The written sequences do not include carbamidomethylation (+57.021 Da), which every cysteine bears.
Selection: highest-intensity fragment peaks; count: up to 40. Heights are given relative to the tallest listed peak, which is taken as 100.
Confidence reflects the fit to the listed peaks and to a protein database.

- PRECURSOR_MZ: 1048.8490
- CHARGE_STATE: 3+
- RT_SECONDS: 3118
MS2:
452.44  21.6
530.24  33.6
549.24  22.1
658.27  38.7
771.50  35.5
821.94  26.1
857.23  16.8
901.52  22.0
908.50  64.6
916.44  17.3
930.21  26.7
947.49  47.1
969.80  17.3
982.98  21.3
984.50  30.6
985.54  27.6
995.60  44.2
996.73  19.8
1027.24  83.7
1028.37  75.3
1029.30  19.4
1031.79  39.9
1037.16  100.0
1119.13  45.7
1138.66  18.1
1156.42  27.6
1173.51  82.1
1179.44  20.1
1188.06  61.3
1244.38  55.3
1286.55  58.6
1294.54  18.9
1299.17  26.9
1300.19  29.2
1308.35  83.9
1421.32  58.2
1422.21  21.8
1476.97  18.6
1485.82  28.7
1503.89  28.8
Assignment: YGGRDYSLDEFEANKILHQHLGAPEER
Match probability: 0.99
Other possibilities: nothing close
Modifications: none
Formula: C138H206N40O45
Calculated mass: 3143.5061 Da
Intensity explained: 55%
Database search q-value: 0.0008
Protein: Myoferlin (MYOF, Q9NZM1)
Protein positions: 1700-1726
Measured neutral mass: 3143.525 Da
Fragment ions: 530.24 -> y(4), 658.27 -> y(6), 771.50 -> y(7), 908.50 -> y(8), 1173.51 -> y(10), 1286.55 -> y(11), 821.94 -> y(14)^2, 857.23 -> y(15)^2, 549.24 -> b(5), 1027.24 -> b(9), 1156.42 -> b(10), 930.21 -> b(16)^2, 1119.13 -> b(19)^2, 1188.06 -> b(20)^2, 1244.38 -> b(21)^2, 1308.35 -> b(23)^2, 1421.32 -> b(25)^2, 1485.82 -> b(26)^2

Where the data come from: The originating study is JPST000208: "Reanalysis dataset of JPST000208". The sample comes from Homo sapiens. Conditions of this sample: material: cultured cells; health: colorectal cancer; mixed cell lines: SW480 (non-metastatic) and SW620 (metastatic). Digestion was done with trypsin. Spectra from LTQ Orbitrap Velos. Fragment tolerance: 0.5 m/z.